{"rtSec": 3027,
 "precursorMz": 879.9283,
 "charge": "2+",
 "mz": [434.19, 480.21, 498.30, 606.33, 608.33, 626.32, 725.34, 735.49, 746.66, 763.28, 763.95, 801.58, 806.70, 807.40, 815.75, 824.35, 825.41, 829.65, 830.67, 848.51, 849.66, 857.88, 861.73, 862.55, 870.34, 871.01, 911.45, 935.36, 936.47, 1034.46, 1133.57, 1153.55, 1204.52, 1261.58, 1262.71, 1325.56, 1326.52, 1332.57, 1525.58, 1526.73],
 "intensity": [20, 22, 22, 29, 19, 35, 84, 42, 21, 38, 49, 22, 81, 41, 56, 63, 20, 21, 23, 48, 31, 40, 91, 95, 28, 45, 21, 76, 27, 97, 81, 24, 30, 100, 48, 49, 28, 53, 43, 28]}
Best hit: TMGHAGAVVSGGKGDAESK
Probability: 0.99
Elemental formula: C71H119N23O27S; Theoretical neutral mass: 1757.8366 Da; Explained intensity: 70%; Bonds covered: 13 of 18; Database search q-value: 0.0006
Identified fragments: y4 = 434.19, b5-H2O = 480.21, b5 = 498.30, y6 = 606.33, b7-H2O = 608.33, b7 = 626.32, b8 = 725.34, y16++ = 735.49, y17++ = 763.95, b9 = 824.35, b9 13C = 825.41, y18++ = 829.65, y9 = 848.51, y9 13C = 849.66, precursor-H2O++ = 871.01, b10 = 911.45, y10 = 935.36, y10 13C = 936.47, y11 = 1034.46, y12 = 1133.57, b13 = 1153.55, y13 = 1204.52, y14 = 1261.58, y14 13C = 1262.71, b15 = 1325.56, b15 13C = 1326.52, y15 = 1332.57, b17 = 1525.58, y17 = 1526.73

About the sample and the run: Proteins were digested with trypsin. Precursors were fragmented using CID; instrument: LTQ Orbitrap. MS2 resolution: low (0.5 m/z tolerance).